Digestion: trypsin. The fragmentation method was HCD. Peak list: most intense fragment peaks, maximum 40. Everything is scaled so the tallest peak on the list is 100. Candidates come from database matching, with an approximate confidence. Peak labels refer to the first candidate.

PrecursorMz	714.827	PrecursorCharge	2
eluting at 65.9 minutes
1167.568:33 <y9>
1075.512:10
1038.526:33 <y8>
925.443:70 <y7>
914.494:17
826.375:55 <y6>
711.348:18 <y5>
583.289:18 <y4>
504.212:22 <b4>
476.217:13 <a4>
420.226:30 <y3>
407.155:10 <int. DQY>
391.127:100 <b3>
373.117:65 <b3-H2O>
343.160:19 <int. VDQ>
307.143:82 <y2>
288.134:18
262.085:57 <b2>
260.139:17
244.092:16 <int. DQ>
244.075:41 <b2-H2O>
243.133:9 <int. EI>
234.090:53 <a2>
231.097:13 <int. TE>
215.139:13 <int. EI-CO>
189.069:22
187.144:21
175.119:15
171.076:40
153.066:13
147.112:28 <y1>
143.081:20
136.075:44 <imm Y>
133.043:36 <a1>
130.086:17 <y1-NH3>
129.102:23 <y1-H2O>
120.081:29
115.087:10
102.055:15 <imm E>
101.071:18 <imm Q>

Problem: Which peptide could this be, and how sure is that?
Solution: C(cam)TEIVDQYIC(cam)K
Conf.: 0.99
Other contenders: nothing close

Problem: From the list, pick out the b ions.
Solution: b2, b3 and b4.

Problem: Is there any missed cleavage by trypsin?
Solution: It has none.